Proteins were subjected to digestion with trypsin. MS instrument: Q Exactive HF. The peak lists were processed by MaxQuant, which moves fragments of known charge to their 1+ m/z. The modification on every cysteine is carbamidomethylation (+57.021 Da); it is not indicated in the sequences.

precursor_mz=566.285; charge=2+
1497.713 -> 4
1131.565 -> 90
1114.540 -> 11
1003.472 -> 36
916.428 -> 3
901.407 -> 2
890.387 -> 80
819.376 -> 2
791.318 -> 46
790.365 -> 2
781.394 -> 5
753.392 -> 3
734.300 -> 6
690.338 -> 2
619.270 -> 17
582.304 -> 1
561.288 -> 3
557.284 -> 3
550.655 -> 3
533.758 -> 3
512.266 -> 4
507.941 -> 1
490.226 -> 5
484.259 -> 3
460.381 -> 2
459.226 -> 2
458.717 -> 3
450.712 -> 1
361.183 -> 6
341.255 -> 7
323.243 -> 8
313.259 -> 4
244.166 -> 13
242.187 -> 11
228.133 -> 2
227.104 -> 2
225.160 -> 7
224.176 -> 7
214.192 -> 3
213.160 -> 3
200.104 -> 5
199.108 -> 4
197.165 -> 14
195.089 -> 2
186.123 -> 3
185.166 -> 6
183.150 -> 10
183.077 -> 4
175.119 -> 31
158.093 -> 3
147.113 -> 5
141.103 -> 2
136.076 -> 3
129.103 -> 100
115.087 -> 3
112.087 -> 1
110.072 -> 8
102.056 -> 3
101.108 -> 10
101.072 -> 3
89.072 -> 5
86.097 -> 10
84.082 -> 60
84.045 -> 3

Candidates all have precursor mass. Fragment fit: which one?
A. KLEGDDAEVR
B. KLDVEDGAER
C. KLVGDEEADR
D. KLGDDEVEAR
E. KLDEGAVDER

C

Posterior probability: 0.99
Fragment matches:
mz,ion
84.045,imm(E-H2O)
84.082,imm(K-NH3)
86.097,imm(L/I)
101.108,a1
102.056,imm(E)
112.087,imm(R-NH3)
158.093,y1-NH3
175.119,y1
185.166,internal LV-CO
213.160,internal LV
214.192,a2
224.176,b2-H2O
225.160,b2-NH3
242.187,b2
313.259,a3
323.243,b3-H2O
341.255,b3
361.183,y3
490.226,y4
557.284,prec-H2O(2+)
619.270,y5
734.300,y6
791.318,y7
890.387,y8
1003.472,y9
1131.565,prec